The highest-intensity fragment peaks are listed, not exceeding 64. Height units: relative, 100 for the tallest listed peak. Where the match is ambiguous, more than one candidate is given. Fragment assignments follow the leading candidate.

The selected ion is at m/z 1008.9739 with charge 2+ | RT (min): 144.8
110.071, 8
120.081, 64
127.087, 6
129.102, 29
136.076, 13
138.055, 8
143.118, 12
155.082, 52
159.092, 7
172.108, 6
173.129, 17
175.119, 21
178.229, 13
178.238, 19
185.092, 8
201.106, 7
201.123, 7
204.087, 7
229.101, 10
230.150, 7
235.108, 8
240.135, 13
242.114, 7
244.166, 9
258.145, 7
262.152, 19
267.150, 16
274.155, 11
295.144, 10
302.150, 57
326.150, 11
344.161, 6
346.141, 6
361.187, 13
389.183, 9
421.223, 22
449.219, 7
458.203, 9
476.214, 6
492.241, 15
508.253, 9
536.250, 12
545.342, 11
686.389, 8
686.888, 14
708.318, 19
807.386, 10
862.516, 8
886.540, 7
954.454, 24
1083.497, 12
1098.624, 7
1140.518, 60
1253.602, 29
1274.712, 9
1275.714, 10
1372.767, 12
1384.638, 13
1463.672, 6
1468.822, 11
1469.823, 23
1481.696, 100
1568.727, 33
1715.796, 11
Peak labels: y1 at 175.12 | y2 at 262.15 | y4 at 492.24 | y6 at 708.32 | y7 at 807.39 | y8 at 954.45 | y9 at 1083.50 | y10 at 1140.52 | y11 at 1253.60 | y12 at 1384.64 | y13 at 1481.70 | y14 at 1568.73 | y15 at 1715.80 | b2 at 155.08 | b3 at 302.15 | b4 at 449.22 | b5 at 536.25 | a2 at 127.09 | a3 at 274.16 | a4 at 421.22 | a5 at 508.25 | SP internal at 185.09 | PM-28 internal at 201.11 | PM internal at 229.10 | FS internal at 235.11 | FF-28 internal at 267.15 | FF internal at 295.14 | immonium F at 120.08
Top hit: PGFFSPMLGEFVSETESR
Confidence: 99%
Chemical formula: C91H133N21O29S | Monoisotopic mass: 2015.9299 Da | Mass error: +1.7 ppm | Intensity explained: 64% | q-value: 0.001 | Protein match: Fibrinogen alpha chain (FGA, P02671) | Residues: 530-547 | Precursor neutral mass: 2015.933 Da | Cleavage: one end was not made by the enzyme

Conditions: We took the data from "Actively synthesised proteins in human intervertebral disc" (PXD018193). The analysed material came from Homo sapiens. Proteolysis: trypsin. Spectra were recorded on Orbitrap Fusion Lumos using HCD fragmentation.